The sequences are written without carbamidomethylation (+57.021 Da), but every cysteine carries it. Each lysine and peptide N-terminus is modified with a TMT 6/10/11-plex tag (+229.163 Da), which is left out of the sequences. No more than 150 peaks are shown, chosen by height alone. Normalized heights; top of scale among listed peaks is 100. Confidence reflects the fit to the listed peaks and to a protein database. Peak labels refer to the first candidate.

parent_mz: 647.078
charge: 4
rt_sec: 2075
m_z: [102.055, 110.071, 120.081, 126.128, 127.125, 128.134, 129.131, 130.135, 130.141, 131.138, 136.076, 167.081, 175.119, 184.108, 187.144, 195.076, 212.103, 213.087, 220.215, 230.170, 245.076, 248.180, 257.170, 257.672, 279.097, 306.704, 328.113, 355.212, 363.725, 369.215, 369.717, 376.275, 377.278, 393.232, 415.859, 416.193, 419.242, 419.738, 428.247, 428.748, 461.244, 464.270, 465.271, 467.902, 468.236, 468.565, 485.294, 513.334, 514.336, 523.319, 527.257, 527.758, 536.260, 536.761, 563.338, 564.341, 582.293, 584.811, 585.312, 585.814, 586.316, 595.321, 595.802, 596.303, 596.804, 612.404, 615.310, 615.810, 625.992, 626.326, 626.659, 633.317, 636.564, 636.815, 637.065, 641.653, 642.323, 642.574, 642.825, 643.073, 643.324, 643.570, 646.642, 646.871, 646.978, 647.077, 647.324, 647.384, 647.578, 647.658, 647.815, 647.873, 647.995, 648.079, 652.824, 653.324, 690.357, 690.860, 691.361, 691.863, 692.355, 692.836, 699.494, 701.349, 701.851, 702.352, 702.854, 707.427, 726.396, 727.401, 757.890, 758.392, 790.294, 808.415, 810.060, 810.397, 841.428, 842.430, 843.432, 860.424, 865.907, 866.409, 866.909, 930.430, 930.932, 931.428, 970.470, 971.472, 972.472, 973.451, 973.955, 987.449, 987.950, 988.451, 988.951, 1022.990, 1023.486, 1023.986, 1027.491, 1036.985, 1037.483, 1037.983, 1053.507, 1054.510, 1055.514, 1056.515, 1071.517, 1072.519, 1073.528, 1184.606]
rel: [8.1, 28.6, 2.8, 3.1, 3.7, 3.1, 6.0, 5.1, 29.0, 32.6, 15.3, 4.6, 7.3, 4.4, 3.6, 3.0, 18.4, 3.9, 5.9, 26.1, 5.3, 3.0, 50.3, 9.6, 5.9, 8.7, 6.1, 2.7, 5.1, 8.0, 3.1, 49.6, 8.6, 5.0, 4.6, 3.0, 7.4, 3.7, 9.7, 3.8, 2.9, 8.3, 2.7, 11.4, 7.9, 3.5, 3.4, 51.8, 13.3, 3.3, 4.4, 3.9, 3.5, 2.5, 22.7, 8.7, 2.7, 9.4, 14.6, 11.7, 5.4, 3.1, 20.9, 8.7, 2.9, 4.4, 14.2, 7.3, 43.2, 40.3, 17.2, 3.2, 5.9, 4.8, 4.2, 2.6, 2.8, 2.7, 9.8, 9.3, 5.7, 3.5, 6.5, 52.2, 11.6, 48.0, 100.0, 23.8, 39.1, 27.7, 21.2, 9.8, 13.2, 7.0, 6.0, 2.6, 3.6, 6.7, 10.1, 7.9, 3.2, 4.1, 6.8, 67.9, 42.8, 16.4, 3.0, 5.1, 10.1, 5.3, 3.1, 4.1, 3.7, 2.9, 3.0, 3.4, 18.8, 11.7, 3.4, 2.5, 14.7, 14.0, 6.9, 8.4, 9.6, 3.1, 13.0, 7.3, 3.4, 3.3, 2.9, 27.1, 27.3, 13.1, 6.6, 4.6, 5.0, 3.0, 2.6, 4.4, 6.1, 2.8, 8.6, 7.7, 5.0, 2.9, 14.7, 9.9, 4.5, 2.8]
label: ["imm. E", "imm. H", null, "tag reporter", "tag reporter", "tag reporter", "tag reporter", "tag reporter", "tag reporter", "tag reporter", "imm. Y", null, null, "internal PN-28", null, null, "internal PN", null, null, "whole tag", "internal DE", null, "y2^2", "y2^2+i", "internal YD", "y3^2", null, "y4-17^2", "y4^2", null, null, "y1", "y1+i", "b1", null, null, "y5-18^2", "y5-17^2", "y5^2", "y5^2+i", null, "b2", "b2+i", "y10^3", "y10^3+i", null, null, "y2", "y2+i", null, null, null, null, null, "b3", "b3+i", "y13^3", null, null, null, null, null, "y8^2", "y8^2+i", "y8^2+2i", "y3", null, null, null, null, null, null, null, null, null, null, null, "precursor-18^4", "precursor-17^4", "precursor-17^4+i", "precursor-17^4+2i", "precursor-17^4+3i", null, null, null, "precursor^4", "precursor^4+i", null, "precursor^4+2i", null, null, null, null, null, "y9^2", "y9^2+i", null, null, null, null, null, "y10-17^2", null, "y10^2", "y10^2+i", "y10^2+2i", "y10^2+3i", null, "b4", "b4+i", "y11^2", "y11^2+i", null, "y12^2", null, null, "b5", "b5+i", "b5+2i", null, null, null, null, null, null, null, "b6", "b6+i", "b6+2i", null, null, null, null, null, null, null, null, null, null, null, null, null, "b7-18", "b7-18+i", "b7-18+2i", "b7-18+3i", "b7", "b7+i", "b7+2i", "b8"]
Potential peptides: {"YAVYDETIPNPTDENVHK with a sodium ion in place of a proton (+21.982 Da); the site is not settled": 0.90}
Source protein: Iron-containing alcohol dehydrogenase (DQK91_21595, A0A6P1Z9T4)
Organism: Oceanidesulfovibrio marinus
Measured neutral mass: 2584.283 Da

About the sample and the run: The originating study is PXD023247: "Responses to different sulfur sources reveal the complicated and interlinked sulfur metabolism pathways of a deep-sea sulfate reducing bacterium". The sample was sourced from Oceanidesulfovibrio marinus. The sample: run type: fraction series; strain: CS1; material: cells. Proteolysis: trypsin. Instrument: Q Exactive Plus, HCD.